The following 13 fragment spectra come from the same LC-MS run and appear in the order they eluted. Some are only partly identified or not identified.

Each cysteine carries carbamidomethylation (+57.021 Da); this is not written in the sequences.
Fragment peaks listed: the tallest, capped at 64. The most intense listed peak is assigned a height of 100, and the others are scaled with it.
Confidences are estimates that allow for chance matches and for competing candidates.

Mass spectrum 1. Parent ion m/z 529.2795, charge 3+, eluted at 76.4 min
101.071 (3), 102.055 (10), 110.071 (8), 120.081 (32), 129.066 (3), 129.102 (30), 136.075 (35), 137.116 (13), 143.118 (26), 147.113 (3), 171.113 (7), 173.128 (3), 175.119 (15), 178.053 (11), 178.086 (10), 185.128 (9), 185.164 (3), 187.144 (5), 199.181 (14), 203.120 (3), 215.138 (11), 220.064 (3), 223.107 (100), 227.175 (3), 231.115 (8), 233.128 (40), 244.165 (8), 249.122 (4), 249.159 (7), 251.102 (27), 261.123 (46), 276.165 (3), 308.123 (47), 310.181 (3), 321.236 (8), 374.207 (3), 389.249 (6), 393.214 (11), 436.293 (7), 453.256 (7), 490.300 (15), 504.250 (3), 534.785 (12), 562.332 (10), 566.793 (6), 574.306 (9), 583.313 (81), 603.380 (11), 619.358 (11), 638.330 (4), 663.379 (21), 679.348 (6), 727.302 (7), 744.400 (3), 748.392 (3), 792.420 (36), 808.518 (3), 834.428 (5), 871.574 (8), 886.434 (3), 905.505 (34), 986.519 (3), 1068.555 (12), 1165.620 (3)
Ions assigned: 102.055: E immonium, 136.075: Y immonium, 143.118: internal GI-CO, 171.113: internal GI, 175.119: y1, 223.107: a2, 233.128: internal PY-CO, 251.102: b2, 261.123: internal PY, 276.165: y2, 308.123: b3, 374.207: internal IPY, 453.256: y8^2, 534.785: y9^2, 562.332: y5, 574.306: y10-H2O^2, 583.313: y10^2, 663.379: y6, 792.420: y7, 905.505: y8, 1165.620: y10
Interpretation: SYGIPYIETSAKTR
Estimated probability: 99%
Error: +1.2 ppm; Protein match: GTPase HRas (HRAS, P01112); Species: Homo sapiens

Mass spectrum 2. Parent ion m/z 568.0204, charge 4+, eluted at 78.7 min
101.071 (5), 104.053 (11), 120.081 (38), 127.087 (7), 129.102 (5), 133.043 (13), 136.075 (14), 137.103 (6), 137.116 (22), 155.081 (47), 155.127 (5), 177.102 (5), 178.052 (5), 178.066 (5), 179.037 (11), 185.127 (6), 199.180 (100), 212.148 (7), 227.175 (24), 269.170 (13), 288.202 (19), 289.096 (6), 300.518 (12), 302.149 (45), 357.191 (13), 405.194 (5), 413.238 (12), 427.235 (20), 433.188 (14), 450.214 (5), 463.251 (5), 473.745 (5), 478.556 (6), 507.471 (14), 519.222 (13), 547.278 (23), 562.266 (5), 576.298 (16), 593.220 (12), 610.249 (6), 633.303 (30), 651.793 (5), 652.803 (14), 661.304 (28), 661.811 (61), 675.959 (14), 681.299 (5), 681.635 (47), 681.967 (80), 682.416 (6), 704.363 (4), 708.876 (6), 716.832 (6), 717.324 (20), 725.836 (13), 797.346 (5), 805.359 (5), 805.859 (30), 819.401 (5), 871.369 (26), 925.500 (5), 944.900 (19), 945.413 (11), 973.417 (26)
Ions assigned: 101.071: Q immonium, 104.053: M immonium, 120.081: F immonium, 129.102: y1-H2O, 133.043: C(cam) immonium, 199.180: a2, 227.175: b2, 473.745: y9^2, 547.278: y10^2, 633.303: y12^2, 652.803: y13-H2O^2, 661.811: y13^2, 681.635: y19^3, 681.967: y19^3 M+1, 716.832: y14-H2O^2, 717.324: y14-NH3^2, 725.836: y14^2, 797.346: y15-NH3^2, 805.859: y15^2, 819.401: b7, 871.369: y16^2, 944.900: y17^2, 973.417: y18^2
Interpretation: IIPGFMCQGGDFTRPN(deam)GTGDK
Estimated probability: 90%
Error: +9.8 ppm

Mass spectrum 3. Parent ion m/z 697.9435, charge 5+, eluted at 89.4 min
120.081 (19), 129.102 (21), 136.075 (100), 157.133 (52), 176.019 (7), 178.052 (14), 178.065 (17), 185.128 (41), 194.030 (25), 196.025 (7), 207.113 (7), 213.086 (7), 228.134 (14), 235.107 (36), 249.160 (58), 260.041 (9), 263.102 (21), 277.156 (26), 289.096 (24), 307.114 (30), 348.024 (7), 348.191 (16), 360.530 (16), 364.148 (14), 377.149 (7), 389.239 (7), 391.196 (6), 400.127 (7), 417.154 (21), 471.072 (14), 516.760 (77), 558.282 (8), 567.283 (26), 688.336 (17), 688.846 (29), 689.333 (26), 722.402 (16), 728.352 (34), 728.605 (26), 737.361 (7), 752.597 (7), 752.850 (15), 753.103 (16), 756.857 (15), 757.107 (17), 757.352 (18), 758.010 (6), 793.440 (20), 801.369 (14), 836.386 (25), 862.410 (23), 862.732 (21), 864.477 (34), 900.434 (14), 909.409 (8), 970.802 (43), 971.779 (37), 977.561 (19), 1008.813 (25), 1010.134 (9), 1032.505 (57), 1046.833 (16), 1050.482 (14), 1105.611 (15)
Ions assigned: 120.081: F immonium, 129.102: y1-H2O, 136.075: Y immonium, 157.133: a2, 185.128: b2, 348.191: b3, 391.196: internal YIN, 558.282: b5-NH3, 737.361: y6, 758.010: y19^3, 801.369: y13^2, 862.410: y22^3, 909.409: y8, 970.802: y25^3, 1008.813: y26^3
Interpretation: LAYINPDLALEEKNKGNECFQKGDYPQAMK selected as M+1
Estimated probability: 85%
Protein match: Stress-induced-phosphoprotein 1 (STIP1, P31948); Species: Homo sapiens

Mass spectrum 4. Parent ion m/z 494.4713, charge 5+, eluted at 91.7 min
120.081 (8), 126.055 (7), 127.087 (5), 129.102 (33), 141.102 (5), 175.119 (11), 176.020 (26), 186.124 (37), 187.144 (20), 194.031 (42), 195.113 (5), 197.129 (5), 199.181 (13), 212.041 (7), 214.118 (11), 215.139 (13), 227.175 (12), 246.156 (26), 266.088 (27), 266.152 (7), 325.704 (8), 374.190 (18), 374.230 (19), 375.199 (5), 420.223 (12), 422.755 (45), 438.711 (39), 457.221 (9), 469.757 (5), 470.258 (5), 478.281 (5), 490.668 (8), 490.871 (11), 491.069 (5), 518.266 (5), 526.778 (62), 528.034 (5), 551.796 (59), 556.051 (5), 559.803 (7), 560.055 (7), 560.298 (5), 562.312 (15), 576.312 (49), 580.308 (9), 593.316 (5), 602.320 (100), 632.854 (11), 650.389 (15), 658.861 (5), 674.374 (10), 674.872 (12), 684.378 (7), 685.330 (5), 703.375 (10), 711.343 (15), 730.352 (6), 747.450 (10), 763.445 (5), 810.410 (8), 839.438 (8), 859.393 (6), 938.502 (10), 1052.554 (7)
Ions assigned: 175.119: y1, 186.124: a2, 187.144: internal LT-CO, 197.129: internal PV, 199.181: internal LL-CO, 214.118: b2, 215.139: internal LT, 227.175: internal LL, 246.156: y2, 266.152: y4^2, 374.190: y6^2, 375.199: y3, 438.711: y7^2, 478.281: b5-H2O, 490.668: precursor-H2O^5, 490.871: precursor-NH3^5, 491.069: precursor-NH3^5 M+1, 518.266: b10-NH3^2, 526.778: b10^2, 551.796: y9^2, 576.312: b11^2, 593.316: y10-H2O^2, 602.320: y10^2, 632.854: b12^2, 658.861: y11^2, 674.374: b13-H2O^2, 674.872: b13-NH3^2, 730.352: y6-NH3, 859.393: y7-NH3, 1052.554: b10
Interpretation: NVKGPVREGDVLTLLESEREAR selected as M+1
Estimated probability: 90%
Protein match: Small ribosomal subunit protein eS28 (RPS28, P62857); Species: Homo sapiens

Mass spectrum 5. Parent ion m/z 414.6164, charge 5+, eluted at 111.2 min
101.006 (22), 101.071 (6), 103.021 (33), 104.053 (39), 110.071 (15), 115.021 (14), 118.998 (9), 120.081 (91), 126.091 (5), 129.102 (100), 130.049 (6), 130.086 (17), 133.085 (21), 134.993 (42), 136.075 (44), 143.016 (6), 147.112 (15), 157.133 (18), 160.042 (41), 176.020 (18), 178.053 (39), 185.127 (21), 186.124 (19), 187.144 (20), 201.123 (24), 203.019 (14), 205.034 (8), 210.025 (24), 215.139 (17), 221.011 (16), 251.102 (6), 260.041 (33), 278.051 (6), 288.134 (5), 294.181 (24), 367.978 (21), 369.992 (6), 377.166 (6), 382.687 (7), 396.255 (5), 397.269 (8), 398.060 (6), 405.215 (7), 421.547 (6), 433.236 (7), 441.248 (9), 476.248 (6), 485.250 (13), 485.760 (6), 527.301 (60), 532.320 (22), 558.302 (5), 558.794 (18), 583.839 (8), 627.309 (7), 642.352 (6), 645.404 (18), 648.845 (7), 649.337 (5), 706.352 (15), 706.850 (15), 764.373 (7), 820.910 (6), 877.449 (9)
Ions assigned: 101.071: Q immonium, 104.053: M immonium, 110.071: H immonium, 120.081: F immonium, 129.102: y1-H2O, 130.086: y1-NH3, 136.075: Y immonium, 147.112: y1, 294.181: y2, 382.687: y6^2, 441.248: y3, 558.302: y9-H2O^2, 558.794: y9-NH3^2, 627.309: y5, 648.845: y10^2, 706.352: y11^2, 706.850: y11^2 M+1, 764.373: y6, 877.449: y7
Interpretation: MGKIDIDYQKLHDAFFK
Estimated probability: 99%
Error: +0.2 ppm; Protein match: Splicing factor 3B subunit 2 (SF3B2, Q13435); Species: Homo sapiens

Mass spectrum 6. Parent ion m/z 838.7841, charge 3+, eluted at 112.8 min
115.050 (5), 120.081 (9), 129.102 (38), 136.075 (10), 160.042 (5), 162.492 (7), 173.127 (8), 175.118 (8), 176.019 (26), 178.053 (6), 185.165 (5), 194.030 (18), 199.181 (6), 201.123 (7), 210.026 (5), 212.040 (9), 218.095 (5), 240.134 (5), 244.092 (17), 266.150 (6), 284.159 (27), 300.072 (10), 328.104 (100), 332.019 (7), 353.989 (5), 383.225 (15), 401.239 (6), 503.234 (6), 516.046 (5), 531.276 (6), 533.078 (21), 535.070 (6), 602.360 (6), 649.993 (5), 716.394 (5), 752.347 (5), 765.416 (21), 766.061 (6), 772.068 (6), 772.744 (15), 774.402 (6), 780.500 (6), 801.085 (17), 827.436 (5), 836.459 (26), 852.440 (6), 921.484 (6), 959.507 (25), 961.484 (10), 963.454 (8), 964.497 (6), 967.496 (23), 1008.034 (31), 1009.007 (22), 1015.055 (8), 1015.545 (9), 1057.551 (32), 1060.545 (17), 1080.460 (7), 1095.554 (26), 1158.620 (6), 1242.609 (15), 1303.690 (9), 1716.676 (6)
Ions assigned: 120.081: F immonium, 136.075: Y immonium, 173.127: a2, 175.118: y1, 201.123: b2, 284.159: b3-H2O, 383.225: b4-H2O, 401.239: b4, 602.360: y5, 765.416: y6, 801.085: y21^3, 836.459: y7, 964.497: y16^2, 967.496: y8, 1008.034: y17^2, 1057.551: b19^2, 1095.554: y9, 1242.609: y10
Interpretation: ISTVVSSKEVNKFQMAYSNLLR
Estimated probability: 99%
Error: -0.3 ppm; Protein match: Signal recognition particle 14 kDa protein (SRP14, P37108); Species: Homo sapiens

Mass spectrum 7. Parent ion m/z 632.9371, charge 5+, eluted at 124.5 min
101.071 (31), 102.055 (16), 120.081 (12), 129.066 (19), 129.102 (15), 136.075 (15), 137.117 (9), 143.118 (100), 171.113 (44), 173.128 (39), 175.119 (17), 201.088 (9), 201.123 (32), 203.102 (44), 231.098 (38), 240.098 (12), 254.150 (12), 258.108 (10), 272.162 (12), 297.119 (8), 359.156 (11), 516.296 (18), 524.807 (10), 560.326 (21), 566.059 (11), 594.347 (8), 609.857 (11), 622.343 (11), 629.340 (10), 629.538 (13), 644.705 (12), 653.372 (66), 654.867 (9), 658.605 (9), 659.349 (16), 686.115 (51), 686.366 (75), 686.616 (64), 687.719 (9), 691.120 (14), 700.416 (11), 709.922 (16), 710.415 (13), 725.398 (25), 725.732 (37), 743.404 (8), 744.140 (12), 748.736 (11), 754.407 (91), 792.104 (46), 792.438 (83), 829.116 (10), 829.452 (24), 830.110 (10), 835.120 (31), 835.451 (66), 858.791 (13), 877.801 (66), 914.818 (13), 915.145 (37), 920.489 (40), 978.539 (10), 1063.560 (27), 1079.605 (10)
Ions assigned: 101.071: Q immonium, 102.055: E immonium, 129.066: internal GA, 136.075: Y immonium, 143.118: a2, 171.113: b2, 173.128: internal VT-CO, 175.119: y1, 201.088: internal AE, 201.123: internal VT, 203.102: internal TE-CO, 231.098: internal TE, 240.098: internal EQ-H2O, 254.150: b3-H2O, 258.108: internal EQ, 272.162: b3, 359.156: internal TEQ, 516.296: y9-NH3^2, 524.807: y9^2, 560.326: y10^2, 609.857: y11^2, 629.340: precursor-NH3^5, 629.538: precursor-NH3^5 M+1, 653.372: y12^2, 709.922: y13^2, 725.398: y19^3, 725.732: y19^3 M+1, 754.407: y20^3, 792.104: y21^3, 792.438: y21^3 M+1, 835.120: y22^3, 835.451: y22^3 M+1, 858.791: y23^3, 877.801: y24^3, 920.489: y25^3
Interpretation: AVTEQGAELSNEERNLLSVAYKNVVGGRR selected as M+1
Estimated probability: 90%
Protein match: 14-3-3 protein theta (YWHAQ, P27348); Species: Homo sapiens

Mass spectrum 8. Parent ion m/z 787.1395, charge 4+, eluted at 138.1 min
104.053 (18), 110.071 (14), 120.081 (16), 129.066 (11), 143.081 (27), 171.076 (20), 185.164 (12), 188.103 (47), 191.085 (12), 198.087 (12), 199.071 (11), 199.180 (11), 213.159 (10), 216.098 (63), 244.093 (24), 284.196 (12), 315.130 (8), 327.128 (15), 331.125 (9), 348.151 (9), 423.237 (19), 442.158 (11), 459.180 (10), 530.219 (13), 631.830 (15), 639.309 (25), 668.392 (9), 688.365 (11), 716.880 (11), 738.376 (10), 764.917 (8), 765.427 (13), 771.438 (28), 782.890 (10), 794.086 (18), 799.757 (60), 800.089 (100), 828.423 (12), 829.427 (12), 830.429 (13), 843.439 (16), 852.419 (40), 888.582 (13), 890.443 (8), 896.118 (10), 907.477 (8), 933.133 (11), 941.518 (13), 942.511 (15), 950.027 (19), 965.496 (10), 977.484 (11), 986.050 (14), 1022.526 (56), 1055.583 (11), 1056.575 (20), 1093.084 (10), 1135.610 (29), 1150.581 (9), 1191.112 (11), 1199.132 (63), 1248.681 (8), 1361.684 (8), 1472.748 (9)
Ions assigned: 104.053: M immonium, 110.071: H immonium, 120.081: F immonium, 143.081: internal AA, 188.103: a2, 198.087: b2-H2O, 199.071: b2-NH3, 216.098: b2, 244.093: internal DQ, 284.196: internal LLG, 315.130: internal DQA, 327.128: internal PDN, 331.125: b3, 423.237: y3, 442.158: b4-NH3, 459.180: b4, 530.219: b5, 639.309: y5, 738.376: y6, 799.757: y22^3, 800.089: y22^3 M+1, 843.439: y23^3, 852.419: y7, 896.118: y25^3, 941.518: y17-NH3^2, 950.027: y17^2, 965.496: y8, 1022.526: y9, 1093.084: y20^2, 1135.610: y10, 1199.132: y22^2, 1248.681: y11
Interpretation: NTDQASMPDNTAAQKVSHLLGINVTDFTR selected as M+1
Estimated probability: 90%
Protein match: Myosin-9 (MYH9, P35579); Species: Homo sapiens

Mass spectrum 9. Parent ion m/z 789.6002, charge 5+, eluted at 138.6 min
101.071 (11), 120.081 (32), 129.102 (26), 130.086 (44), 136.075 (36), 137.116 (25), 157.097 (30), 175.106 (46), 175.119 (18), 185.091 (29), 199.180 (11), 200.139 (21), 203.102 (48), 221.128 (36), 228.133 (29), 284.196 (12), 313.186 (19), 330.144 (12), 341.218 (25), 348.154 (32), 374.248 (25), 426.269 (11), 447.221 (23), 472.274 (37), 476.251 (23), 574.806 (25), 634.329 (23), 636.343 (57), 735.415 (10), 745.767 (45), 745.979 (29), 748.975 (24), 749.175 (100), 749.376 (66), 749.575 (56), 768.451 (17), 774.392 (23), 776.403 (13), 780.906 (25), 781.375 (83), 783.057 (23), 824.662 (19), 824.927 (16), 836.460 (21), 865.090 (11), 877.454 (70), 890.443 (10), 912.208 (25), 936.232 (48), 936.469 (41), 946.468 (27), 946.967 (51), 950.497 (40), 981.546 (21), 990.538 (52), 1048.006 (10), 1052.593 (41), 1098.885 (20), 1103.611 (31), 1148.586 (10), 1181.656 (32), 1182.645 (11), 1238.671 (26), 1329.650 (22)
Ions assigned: 101.071: Q immonium, 120.081: F immonium, 136.075: Y immonium, 175.106: a2, 175.119: y1, 185.091: b2-H2O, 203.102: b2, 284.196: internal LIG, 330.144: internal PSY-H2O, 348.154: internal PSY, 374.248: y3, 447.221: internal PSYV, 574.806: y10^2, 636.343: y5, 735.415: y6, 748.975: y34^5, 749.175: y34^5 M+1, 749.376: y34^5 M+2, 749.575: y34^5 M+3, 836.460: y7, 877.454: y24^3, 950.497: y8, 1098.885: y30^3, 1148.586: y10
Interpretation: TTPSYVAFTDTERLIGDAAKNQVAMNPTNTVFDAKR selected as M+1
Estimated probability: 90%
Protein match: Heat shock cognate 71 kDa protein (HSPA8, P11142); Species: Homo sapiens
Looks chimeric with: YAIQLITAASLVCR, charge 2, m/z 789.94; its peaks: 476.251: b4, 634.329: y5, 776.403: y7, 990.538: y9

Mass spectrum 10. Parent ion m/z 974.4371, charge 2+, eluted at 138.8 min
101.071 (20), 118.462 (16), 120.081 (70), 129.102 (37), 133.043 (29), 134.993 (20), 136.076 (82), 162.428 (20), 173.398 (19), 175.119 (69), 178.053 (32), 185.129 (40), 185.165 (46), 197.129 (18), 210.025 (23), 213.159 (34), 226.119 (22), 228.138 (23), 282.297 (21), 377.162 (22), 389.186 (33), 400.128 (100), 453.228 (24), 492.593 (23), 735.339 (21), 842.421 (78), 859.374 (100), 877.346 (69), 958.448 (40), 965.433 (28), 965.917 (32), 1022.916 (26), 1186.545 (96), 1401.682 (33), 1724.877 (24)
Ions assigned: 101.071: Q immonium, 120.081: F immonium, 133.043: C(cam) immonium, 136.076: Y immonium, 175.119: y1, 185.165: internal IV-CO, 213.159: internal IV, 400.128: b3, 453.228: y3, 859.374: y6, 877.346: b7, 958.448: y7, 965.433: precursor-H2O^2, 965.917: precursor-NH3^2, 1186.545: y9, 1401.682: y11
Interpretation: (pyro)-QQCFSKDIVENYFMR
Estimated probability: 99%
Error: -3.0 ppm; Protein match: Transcription intermediary factor 1-beta (TRIM28, Q13263); Species: Homo sapiens

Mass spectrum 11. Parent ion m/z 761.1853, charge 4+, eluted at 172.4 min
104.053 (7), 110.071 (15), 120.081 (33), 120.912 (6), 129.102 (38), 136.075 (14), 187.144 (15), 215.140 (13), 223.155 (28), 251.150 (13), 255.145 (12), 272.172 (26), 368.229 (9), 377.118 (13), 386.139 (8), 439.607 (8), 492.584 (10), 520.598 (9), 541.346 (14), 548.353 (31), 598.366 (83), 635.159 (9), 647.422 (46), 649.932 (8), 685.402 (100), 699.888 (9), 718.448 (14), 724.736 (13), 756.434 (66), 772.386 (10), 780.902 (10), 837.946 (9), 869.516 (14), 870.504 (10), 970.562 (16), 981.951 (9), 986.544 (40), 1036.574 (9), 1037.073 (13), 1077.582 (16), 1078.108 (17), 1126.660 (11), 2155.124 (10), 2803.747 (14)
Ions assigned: 110.071: H immonium, 187.144: internal TI-CO, 215.140: internal TI, 223.155: a2, 251.150: b2, 255.145: y2-NH3, 272.172: y2, 368.229: y3-NH3, 541.346: y5, 548.353: b5, 598.366: y6, 647.422: b6, 685.402: y7, 718.448: b7, 724.736: b20^3, 756.434: y8, 772.386: b14-NH3^2, 780.902: b14^2, 869.516: y9, 970.562: y10, 986.544: b18^2, 1077.582: b20-H2O^2, 1126.660: y12
Interpretation: HILLAVANDEELNQLLKGVTIASGGVLPR selected as M+1
Estimated probability: 90%
Protein match: Core histone macro-H2A.2 (MACROH2A2, Q9P0M6); Species: Homo sapiens

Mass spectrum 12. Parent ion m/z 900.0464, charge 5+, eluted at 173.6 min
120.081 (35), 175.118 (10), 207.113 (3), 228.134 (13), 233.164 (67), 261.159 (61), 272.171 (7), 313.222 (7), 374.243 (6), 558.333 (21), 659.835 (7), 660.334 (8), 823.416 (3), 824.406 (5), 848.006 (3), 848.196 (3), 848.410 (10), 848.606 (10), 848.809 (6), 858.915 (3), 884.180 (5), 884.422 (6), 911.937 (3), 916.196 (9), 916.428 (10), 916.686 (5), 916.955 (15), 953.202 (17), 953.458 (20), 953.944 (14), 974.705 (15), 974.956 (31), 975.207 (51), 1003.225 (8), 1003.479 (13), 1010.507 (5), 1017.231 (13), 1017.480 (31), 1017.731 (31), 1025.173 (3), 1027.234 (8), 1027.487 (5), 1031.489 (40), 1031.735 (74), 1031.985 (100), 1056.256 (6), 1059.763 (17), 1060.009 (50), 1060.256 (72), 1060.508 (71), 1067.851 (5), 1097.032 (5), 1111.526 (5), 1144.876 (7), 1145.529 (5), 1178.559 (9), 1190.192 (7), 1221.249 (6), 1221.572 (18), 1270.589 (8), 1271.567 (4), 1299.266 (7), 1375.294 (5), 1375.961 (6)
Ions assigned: 120.081: F immonium, 175.118: y1, 228.134: internal IGG, 233.164: a2, 261.159: b2, 374.243: b3, 558.333: y5, 659.835: y11^2, 660.334: y11^2 M+1, 824.406: y14^2, 848.006: y36^5, 1067.851: y26^3, 1221.249: y30^3, 1299.266: y32^3
Interpretation: LFIGGLSFETTEESLRNYYEQWGKLTDCVVMRDPASKR
Estimated probability: 60%

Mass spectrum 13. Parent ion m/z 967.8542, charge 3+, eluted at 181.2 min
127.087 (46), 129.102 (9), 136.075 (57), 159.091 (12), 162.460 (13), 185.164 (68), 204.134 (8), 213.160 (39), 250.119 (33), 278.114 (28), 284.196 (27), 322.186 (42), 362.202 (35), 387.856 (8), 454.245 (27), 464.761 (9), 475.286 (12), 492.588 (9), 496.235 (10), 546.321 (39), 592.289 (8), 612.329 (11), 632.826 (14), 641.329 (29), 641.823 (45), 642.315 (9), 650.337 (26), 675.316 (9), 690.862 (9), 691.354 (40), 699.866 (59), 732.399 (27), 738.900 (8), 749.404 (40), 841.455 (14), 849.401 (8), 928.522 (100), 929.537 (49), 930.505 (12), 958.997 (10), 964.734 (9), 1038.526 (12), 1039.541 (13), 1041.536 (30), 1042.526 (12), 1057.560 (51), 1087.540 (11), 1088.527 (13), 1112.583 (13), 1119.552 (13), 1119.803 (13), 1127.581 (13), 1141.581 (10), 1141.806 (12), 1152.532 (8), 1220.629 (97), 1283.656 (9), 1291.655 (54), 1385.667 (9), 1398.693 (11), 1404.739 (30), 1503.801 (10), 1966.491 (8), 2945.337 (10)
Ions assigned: 129.102: y1-H2O, 136.075: Y immonium, 159.091: W immonium, 185.164: a2, 204.134: y2, 213.160: b2, 284.196: b3, 362.202: y4, 454.245: internal PVWA, 464.761: y9^2, 475.286: y5, 496.235: b5-NH3, 546.321: y6, 612.329: b6, 641.329: b11-H2O^2, 641.823: b11-NH3^2, 650.337: b11^2, 690.862: b12-H2O^2, 691.354: b12-NH3^2, 699.866: b12^2, 732.399: y7, 749.404: b13^2, 841.455: b15^2, 928.522: y9, 1039.541: y10-H2O, 1041.536: b9, 1057.560: y10, 1220.629: y11, 1291.655: y12, 1404.739: y13, 1503.801: y14
Interpretation: VIADNVKDWSK(carb)VVLAYEPVWAIGTGK
Estimated probability: 95%
Error: -1.0 ppm; Protein match: Triosephosphate isomerase (TPI1, P60174); Species: Homo sapiens

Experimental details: The sample originates from Homo sapiens. Conditions of this sample: material: UPS1 protein standard spike-in; dose: 100 fmol UPS1; method: Q Exactive shotgun LC-MS/MS. For digestion, trypsin was used. Ions fragmented via HCD.